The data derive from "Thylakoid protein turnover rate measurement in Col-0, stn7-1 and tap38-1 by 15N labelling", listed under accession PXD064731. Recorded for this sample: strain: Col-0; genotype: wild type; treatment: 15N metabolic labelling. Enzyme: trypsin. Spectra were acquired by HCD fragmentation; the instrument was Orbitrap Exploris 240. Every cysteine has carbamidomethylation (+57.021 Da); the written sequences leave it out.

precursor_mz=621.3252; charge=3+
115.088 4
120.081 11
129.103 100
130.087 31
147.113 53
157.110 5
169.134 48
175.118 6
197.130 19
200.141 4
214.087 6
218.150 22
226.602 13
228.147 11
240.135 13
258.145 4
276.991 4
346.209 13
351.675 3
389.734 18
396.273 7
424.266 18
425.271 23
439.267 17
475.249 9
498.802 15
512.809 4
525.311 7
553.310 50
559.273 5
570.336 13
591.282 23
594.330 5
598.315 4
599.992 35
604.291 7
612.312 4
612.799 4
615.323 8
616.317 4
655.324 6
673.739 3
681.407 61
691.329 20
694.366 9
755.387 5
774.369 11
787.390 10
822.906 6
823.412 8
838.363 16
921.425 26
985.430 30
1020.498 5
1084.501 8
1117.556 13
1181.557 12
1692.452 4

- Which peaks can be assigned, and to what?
  120.081 is Imm-F, 129.103 is y1-H2O, 130.087 is y1-NH3, 147.113 is y1, 169.134 is PV-CO internal, 197.130 is PV internal, 200.141 is y2-H2O, 218.150 is y2, 228.147 is b2, 240.135 is EK-H2O internal, 258.145 is EK internal, 346.209 is y4, 389.734 is b7 2+, 396.273 is a4, 424.266 is b4, 439.267 is b8 2+, 475.249 is y5, 512.809 is b9 2+, 553.310 is b5, 591.282 is y11 2+, 599.992 is prec-CH4SO 3+, 604.291 is y6, 615.323 is prec-H2O 3+, 655.324 is y12 2+, 681.407 is b6, 691.329 is y7, 694.366 is b12 2+, 774.369 is y8-CH4SO, 787.390 is b14 2+, 822.906 is b15 2+, 823.412 is b15 2+ iso1, 838.363 is y8, 985.430 is y9, 1020.498 is y10-CH4SO, 1084.501 is y10, 1117.556 is y11-CH4SO, 1181.557 is y11

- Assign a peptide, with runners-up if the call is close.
  * RAPVEKPVFM[Oxidation]SEEGAAK, probability 0.99

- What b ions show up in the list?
  b2, b4, b5, b6, b7, b8, b9, b12, b14 and b15.

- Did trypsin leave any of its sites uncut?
  Total missed: 1 (after R1).